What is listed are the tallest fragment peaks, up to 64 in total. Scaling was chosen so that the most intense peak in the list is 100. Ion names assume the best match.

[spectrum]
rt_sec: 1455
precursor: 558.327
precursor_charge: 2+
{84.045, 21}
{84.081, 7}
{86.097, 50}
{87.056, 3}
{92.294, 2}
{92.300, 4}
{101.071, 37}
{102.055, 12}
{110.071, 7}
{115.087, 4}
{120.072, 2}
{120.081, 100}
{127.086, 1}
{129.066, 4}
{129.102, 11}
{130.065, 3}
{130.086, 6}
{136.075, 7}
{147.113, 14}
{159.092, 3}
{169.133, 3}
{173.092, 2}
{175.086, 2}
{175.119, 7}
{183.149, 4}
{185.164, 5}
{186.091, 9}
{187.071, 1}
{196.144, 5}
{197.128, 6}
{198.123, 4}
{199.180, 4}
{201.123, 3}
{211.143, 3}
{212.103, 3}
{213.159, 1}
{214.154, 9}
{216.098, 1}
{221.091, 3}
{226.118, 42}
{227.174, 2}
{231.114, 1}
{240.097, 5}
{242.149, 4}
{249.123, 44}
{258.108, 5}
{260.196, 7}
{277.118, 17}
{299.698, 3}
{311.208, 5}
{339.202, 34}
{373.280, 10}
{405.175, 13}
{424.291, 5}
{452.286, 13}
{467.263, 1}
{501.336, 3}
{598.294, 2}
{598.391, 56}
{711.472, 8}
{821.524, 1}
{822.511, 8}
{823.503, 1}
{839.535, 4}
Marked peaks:
Imm-E-H2O: 84.045
Imm-K-NH3: 84.081
Imm-L/I: 86.097
Imm-Q: 101.071
Imm-E: 102.055
Imm-F: 120.081
y1-H2O: 129.102
y1-NH3: 130.086
y1: 147.113
int. IP-CO: 183.149
int. PQ-CO: 198.123
int. IL-CO: 199.180
int. IP: 211.143
int. QI-CO: 214.154
int. PQ: 226.118
int. IL: 227.174
int. EQ-H2O: 240.097
int. QI: 242.149
a2: 249.123
int. EQ: 258.108
y2: 260.196
b2: 277.118
y5^2+: 299.698
int. QIP: 339.202
y3: 373.280
b3: 405.175
int. IPQI: 452.286
int. QIPQ: 467.263
y4: 501.336
y5: 598.391
y6: 711.472
y7-NH3: 822.511
y7: 839.535
First choice: FEQIPQILK, 0.99
Modified residues: none
Chemical formula: C53H86N12O14
Cleavages seen: 7 of 8
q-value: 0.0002
Measured neutral mass: 1114.639 Da
Residues whose order the peaks leave open: F1-E2

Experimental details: Digestion: trypsin. Fragmented using HCD.